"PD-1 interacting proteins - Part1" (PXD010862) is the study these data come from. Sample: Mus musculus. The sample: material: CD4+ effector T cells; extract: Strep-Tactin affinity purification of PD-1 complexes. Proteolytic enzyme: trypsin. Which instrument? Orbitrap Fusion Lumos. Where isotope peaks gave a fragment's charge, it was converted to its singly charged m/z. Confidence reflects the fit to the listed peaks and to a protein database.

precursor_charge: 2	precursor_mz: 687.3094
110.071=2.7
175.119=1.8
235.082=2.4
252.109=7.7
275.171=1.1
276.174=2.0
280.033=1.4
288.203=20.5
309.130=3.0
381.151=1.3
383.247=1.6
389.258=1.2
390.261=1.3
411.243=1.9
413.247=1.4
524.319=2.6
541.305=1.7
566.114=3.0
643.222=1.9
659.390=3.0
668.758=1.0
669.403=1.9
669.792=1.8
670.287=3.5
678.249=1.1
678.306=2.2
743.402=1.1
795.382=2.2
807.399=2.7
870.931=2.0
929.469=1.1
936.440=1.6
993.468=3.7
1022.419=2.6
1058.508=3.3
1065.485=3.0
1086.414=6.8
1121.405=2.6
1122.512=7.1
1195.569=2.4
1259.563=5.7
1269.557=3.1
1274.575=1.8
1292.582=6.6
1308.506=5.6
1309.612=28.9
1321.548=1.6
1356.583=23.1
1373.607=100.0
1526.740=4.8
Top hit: NHEE[+57.0215]EM[+15.9949]KDLR
Match probability: 65%
Other candidates: something unlisted, probability 35%
Precursor neutral mass: 1372.604 Da
Fragment annotation: y1 = 175.12, y2 = 288.20, y6 = 807.40, y7 = 993.47, y8 = 1122.51, y9 = 1259.56, b2 = 252.11, b3 = 381.15, b8 = 1086.41, y6-CH4SO = 743.40, y7-CH4SO = 929.47, y8-CH4SO = 1058.51, y9-CH4SO = 1195.57, b2-NH3 = 235.08, b5-H2O = 678.25, b8-CH4SO = 1022.42, p-H2O++ = 678.31, p = 1373.61, imm(H) = 110.07